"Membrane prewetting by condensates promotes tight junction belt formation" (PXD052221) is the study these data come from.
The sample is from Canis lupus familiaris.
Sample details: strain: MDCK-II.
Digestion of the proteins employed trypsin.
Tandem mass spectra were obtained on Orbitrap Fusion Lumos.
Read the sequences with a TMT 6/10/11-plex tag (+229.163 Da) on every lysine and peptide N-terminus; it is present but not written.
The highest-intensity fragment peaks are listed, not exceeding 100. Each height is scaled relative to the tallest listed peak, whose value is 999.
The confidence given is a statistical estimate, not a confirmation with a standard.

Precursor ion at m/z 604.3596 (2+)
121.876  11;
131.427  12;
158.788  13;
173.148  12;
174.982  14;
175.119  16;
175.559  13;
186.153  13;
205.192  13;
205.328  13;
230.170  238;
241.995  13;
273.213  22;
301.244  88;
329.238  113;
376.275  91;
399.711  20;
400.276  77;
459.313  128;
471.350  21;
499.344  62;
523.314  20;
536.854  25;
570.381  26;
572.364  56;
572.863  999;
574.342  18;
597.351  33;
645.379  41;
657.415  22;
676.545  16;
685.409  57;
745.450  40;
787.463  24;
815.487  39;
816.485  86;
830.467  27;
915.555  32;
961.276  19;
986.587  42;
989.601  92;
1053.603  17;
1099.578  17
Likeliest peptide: VAVADM(+15.99)K
P(correct): 99%
Molecular formula: C47[13C]8H96N10[15N]2O15S; Theoretical neutral mass: 1206.7048 Da; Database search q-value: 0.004
Labelled peaks: 230.170: cleaved tag; 301.244: a1; 329.238: b1; 376.275: y1; 400.276: b2; 459.313: y2-CH4SO; 471.350: a3; 499.344: b3; 523.314: y2; 570.381: b4; 572.364: prec-CH4SO^2; 574.342: y3-CH4SO; 645.379: y4-CH4SO; 657.415: a5; 685.409: b5; 815.487: y6-CH4SO